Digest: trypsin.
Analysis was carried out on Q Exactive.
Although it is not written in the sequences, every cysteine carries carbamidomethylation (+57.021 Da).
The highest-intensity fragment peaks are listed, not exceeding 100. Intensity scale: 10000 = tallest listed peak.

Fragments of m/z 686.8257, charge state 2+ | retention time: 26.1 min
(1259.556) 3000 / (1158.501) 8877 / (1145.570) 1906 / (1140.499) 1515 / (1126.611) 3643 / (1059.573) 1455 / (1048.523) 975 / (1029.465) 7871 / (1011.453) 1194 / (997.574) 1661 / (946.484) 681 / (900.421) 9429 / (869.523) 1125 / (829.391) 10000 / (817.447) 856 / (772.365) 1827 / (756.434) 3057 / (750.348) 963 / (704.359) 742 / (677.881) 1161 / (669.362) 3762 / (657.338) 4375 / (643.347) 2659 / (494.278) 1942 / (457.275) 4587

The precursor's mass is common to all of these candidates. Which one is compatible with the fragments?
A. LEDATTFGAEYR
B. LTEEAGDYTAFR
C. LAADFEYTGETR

Chosen: B (LTEEAGDYTAFR). b and y ion matches: 1 for A, 8 for B and 1 for C.

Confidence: confident
Ion assignments:
ion	m/z
y4	494.278
y5	657.338
y6	772.365
y7	829.391
y8	900.421
y9-H2O	1011.453
y9	1029.465
y10-H2O	1140.499
y10	1158.501
y11	1259.556